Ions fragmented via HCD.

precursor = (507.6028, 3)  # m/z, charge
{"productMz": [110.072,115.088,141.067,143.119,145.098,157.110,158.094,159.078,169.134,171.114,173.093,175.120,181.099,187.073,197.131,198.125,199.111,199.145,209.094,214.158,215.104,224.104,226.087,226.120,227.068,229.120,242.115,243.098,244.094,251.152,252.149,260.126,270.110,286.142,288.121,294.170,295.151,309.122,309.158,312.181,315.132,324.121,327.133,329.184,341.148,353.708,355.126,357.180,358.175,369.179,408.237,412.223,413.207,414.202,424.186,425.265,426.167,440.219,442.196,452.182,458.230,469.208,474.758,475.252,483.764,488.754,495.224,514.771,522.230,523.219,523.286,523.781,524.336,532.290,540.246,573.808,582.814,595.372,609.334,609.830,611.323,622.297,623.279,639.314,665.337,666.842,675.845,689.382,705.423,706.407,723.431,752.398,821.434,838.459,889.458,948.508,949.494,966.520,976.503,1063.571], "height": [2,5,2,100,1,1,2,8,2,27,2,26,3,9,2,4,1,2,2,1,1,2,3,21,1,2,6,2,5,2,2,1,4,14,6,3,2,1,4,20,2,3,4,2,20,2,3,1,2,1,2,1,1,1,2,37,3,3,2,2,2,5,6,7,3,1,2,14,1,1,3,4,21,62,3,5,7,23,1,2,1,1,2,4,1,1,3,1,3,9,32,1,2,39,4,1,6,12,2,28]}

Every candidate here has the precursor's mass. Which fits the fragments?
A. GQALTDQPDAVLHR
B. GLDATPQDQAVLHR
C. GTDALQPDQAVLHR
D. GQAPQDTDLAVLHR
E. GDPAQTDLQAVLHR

B; GLDATPQDQAVLHR.

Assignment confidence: 0.99
Ions assigned: {"143.119": "a2", "532.290": "y9^2", "838.459": "y7", "425.265": "y3", "723.431": "y6", "1063.571": "y9", "171.114": "b2", "175.120": "y1", "595.372": "y5", "226.120": "internal PQ", "524.336": "y4", "341.148": "internal PQD", "312.181": "y2", "286.142": "b3", "966.520": "y8", "706.407": "y6-NH3", "187.073": "internal DA", "159.078": "internal DA-CO", "475.252": "y8-NH3^2", "582.814": "y10^2", "288.121": "internal DAT", "474.758": "y8-H2O^2", "949.494": "y8-NH3", "244.094": "internal QD", "573.808": "y10-H2O^2", "469.208": "internal PQDQ", "198.125": "internal PQ-CO", "270.110": "internal DAT-H2O", "523.781": "y9-NH3^2", "639.314": "internal PQDQAV", "181.099": "internal TP-H2O", "523.286": "y9-H2O^2", "540.246": "internal PQDQA", "675.845": "y12^2", "483.764": "y8^2", "294.170": "y2-H2O", "440.219": "b5-H2O", "229.120": "internal LD", "110.072": "imm. H", "821.434": "y7-NH3", "173.093": "internal AT", "251.152": "internal LH", "442.196": "internal TPQD", "315.132": "internal DQA", "329.184": "a4", "408.237": "y3-NH3", "458.230": "b5", "295.151": "y2-NH3", "353.708": "y6-NH3^2", "158.094": "y1-NH3", "199.111": "internal TP", "414.202": "internal DQAV", "666.842": "y12-H2O^2", "157.110": "y1-H2O", "145.098": "internal AT-CO", "357.180": "b4", "948.508": "y8-H2O"}